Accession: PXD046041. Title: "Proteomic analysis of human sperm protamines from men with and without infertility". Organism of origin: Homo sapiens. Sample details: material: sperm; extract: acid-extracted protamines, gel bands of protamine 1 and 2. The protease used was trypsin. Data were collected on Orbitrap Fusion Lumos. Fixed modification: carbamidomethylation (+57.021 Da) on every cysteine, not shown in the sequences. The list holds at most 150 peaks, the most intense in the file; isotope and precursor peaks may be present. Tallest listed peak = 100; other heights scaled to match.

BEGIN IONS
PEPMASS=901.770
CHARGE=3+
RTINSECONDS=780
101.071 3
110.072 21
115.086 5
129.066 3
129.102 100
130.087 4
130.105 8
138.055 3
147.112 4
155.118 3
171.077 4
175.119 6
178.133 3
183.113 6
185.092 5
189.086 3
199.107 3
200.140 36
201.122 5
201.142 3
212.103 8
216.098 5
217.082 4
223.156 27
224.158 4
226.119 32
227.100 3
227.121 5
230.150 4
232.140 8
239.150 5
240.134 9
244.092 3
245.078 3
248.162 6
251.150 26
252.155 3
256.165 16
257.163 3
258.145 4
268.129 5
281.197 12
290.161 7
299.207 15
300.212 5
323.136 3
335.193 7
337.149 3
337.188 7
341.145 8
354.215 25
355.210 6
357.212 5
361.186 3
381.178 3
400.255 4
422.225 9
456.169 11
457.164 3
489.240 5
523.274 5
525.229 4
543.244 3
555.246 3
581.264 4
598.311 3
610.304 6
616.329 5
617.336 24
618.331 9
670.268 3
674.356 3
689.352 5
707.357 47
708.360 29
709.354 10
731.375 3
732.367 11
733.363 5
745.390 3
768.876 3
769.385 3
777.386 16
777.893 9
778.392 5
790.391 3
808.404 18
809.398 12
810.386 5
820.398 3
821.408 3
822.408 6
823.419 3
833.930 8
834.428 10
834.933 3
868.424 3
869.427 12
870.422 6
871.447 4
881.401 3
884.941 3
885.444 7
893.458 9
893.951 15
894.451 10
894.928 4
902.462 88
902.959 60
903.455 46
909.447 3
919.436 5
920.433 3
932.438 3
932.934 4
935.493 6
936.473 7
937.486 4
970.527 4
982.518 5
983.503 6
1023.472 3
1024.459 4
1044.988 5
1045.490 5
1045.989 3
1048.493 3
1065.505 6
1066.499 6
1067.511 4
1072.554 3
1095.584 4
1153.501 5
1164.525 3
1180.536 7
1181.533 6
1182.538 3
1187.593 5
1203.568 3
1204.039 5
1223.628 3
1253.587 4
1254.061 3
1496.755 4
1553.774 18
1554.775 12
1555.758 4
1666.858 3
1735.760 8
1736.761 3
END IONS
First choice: AKVTSEPQKPNEDVDEQTPSTSSTK - confident, 99%
Mods: none | Monoisotopic mass: 2702.2883 Da | Backbone bonds with an ion: 15 of 24 | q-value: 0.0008 | From protein: Uncharacterized protein CXorf51A (CXorf51A, A0A1B0GTR3) | Residues: 2-26
Labelled peaks:
- 129.102: y1-H2O
- 707.357: y7
- 200.140: b2
- 708.360: y7+i
- 354.215: int PQK
- 808.404: y8
- 299.207: b3
- 281.197: b3-H2O
- 456.169: int PNED
- 422.225: y4
- 130.105: y1-H2O+i
- 341.145: int PNE
- 1180.536: y11
- 335.193: y3
- 936.473: y9
- 1181.533: y11+i
- 1066.499: y10+i
- 183.113: b2-NH3
- 1065.505: y10
- 610.304: y6
- 248.162: y2
- 689.352: y7-H2O
- 523.274: y5
- 919.436: y9-NH3
- 616.329: b6
- 300.212: b3+i
- 130.087: y1-NH3
- 147.112: y1
- 400.255: b4
- 230.150: y2-H2O
- 1067.511: y10+2i
- 201.142: b2+i
- 323.136: int PNE-H2O
- 1182.538: y11+2i
- 790.391: y8-H2O
- 670.268: int PNEDVD
- 920.433: y9-NH3+i
- 101.071: imm(Q)